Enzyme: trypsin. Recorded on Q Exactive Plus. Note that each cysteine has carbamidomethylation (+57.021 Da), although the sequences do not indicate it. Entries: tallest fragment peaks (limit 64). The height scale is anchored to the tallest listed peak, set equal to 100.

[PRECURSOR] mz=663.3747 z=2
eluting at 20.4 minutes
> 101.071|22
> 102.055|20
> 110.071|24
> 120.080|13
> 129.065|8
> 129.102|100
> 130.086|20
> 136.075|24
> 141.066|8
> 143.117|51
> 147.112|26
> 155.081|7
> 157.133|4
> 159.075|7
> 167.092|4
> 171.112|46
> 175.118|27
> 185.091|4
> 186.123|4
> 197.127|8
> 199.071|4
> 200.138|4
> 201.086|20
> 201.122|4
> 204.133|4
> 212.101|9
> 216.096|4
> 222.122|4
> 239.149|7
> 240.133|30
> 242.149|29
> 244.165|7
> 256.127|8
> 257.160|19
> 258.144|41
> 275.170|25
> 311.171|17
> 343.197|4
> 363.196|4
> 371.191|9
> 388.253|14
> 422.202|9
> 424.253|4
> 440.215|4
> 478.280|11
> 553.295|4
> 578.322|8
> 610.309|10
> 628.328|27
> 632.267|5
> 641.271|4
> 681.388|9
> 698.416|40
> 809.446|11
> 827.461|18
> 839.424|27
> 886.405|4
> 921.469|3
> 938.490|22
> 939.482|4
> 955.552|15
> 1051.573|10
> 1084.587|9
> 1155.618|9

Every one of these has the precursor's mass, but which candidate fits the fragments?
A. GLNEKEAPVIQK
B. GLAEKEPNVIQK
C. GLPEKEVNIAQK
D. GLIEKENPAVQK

B = GLAEKEPNVIQK. For the b and y ions, the match counts are 9 for A, 17 for B, 6 for C and 6 for D.

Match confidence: 0.99
Explained peaks: 147.112: y1; 275.170: y2; 388.253: y3; 698.416: y6; 827.461: y7; 955.552: y8; 478.280: y8++; 1084.587: y9; 578.322: y10++; 171.112: b2; 242.149: b3; 371.191: b4; 628.328: b6; 363.196: b7++; 839.424: b8; 938.490: b9; 1051.573: b10; 129.102: y1-H2O; 130.086: y1-NH3; 257.160: y2-H2O; 258.144: y2-NH3; 681.388: y6-NH3; 809.446: y7-H2O; 921.469: b9-NH3; 143.117: a2; 343.197: a4; 201.086: internal AE; 212.101: internal PN; 311.171: internal PNV; 424.253: internal PNVI; 440.215: internal EPNV; 101.071: immonium Q; 102.055: immonium E